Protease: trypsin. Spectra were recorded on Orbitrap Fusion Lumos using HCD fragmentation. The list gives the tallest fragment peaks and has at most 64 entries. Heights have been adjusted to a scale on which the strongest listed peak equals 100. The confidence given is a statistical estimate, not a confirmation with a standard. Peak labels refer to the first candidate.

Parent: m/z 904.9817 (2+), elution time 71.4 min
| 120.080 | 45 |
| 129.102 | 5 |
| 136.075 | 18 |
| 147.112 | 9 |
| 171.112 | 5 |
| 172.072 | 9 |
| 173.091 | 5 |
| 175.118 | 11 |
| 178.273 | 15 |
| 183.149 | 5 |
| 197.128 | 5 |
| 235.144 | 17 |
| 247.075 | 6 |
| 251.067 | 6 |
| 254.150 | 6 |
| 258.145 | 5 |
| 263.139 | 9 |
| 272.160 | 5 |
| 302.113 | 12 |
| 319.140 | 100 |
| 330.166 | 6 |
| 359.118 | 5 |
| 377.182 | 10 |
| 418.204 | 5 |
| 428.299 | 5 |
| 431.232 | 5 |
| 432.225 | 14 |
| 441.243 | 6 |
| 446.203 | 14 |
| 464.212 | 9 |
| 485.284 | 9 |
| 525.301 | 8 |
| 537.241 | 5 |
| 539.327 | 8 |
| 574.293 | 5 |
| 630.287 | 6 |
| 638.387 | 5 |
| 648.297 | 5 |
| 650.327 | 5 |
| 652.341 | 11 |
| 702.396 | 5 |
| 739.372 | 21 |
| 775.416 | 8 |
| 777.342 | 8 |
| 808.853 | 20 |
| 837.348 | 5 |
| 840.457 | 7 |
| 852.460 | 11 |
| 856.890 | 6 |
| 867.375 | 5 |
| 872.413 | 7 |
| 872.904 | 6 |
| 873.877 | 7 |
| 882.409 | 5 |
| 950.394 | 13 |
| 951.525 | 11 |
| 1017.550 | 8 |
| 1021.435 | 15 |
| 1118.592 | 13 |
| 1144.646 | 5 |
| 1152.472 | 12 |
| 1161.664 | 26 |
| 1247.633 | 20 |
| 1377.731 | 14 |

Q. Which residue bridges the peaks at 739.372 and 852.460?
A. Observed 113.088, residue mass 113.084, matched to leucine or isoleucine (L/I).

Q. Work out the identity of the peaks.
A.
- y_4, 441.243
- y_6, 652.341
- y_7, 739.372
- y_8, 852.460
- y_9, 951.525
- y_11, 1161.664
- y_13, 1377.731
- b_2, 172.072
- b_3, 319.140
- b_4, 432.225
- b_6, 648.297
- y_11-NH3, 1144.646
- b_3-NH3, 302.113
- b_6-H2O, 630.287
- internal ITD, 330.166
- imm(F), 120.080

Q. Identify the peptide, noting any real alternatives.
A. NGFITDPIVLSPNHTIA [99%]

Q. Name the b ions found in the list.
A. b2, b3, b4 and b6.

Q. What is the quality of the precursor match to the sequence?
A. The theoretical m/z is 904.9807, which gives an error of +1.1 ppm.